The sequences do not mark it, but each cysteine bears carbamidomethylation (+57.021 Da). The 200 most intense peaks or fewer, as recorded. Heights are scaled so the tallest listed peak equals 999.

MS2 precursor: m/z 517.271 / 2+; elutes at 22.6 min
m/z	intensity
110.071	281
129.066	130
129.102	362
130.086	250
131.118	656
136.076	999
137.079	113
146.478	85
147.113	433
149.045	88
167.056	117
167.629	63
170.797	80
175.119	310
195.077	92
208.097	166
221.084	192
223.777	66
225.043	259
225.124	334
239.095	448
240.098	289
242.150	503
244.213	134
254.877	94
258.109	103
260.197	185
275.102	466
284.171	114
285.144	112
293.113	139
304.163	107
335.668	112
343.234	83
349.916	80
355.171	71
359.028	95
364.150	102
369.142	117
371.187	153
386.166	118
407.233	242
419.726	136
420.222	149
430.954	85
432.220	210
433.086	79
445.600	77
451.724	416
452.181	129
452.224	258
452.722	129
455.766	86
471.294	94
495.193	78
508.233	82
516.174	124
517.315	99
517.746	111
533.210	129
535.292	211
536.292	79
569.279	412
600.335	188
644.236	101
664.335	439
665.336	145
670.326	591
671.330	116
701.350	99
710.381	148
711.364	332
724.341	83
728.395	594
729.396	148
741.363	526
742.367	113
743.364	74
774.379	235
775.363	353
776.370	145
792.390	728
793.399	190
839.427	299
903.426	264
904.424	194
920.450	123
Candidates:
1. IQQEQM[+15.9949]IK - 99%
Chemical formula: C43H76N12O15S; Explained intensity: 41%; Bond coverage: 7 of 7; Protein's organism: Entamoeba histolytica; Order not shown by the fragments: none
Peaks accounted for:
147.113  y1
260.197  y2
407.233  y3
535.292  y4
664.335  y5
792.390  y6
920.450  y7
242.150  b2
129.102  y1-H2O
130.086  y1-NH3
343.234  y3-CH4SO
471.294  y4-CH4SO
600.335  y5-CH4SO
728.395  y6-CH4SO
774.379  y6-H2O
775.363  y6-NH3
903.426  y7-NH3
451.724  y7-H2O²⁺
225.124  b2-NH3
386.166  internal QQE
452.224  y7-H2O²⁺+i
452.722  y7-H2O²⁺+2i
536.292  y4+i
665.336  y5+i
729.396  y6-CH4SO+i
776.370  y6-NH3+i
793.399  y6+i
904.424  y7-NH3+i

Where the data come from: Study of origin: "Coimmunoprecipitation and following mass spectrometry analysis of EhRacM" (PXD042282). Organism(s): Entamoeba histolytica HM-1:IMSS. Experimental condition: strain: HM-1:IMSS; material: trophozoites; genotype: HA-EhRacM overexpression; treatment: DSP crosslinking; medium: BIS medium; extract: anti-HA co-immunoprecipitation eluate. Peptides were generated by digestion with trypsin. Tandem mass spectra were obtained on Orbitrap Fusion Lumos.